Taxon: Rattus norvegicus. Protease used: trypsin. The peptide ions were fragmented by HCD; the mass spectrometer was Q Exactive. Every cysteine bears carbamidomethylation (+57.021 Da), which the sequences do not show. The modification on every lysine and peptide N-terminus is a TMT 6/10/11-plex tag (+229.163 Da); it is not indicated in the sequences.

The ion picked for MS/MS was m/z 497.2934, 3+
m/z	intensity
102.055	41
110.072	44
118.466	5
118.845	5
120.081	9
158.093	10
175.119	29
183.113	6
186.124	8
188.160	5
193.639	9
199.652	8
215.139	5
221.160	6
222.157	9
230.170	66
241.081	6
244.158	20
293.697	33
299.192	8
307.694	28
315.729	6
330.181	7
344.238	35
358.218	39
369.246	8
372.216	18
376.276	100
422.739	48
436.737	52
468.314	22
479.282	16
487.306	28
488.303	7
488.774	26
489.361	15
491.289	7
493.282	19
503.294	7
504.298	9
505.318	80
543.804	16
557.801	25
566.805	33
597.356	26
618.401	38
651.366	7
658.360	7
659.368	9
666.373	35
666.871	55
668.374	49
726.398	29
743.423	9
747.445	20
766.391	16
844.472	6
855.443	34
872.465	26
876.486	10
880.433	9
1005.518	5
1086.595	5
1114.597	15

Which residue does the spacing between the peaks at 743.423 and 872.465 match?
A difference of 129.042 is observed; it matches glutamate (E), residue mass 129.043.

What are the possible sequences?
RVEEELEK - confident, 99%

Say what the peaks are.
y1 (376.276); y2 (505.318); whole tag (230.170); b5++ (436.737); imm. E (102.055); y3 (618.401); b5-NH3 (855.443); b4-NH3 (726.398); b3++ (307.694); y2-H2O (487.306); b3-NH3 (597.356); b5 (872.465); b7++ (557.801); b2-NH3 (468.314); y2-H2O++ (244.158); y4 (747.445); b6++ (493.282); b4++ (372.216); b7 (1114.597); y5 (876.486); b4 (743.423); b1++ (193.639); precursor-H2O+++ (491.289); a5 (844.472); y7-H2O (1086.595)

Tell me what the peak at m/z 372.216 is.
m/z 372.216: b4++, the first 4 residues (RVEE), charge 2+.

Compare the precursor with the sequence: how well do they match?
By calculation the m/z is 497.2924, which means an error of +2.0 ppm.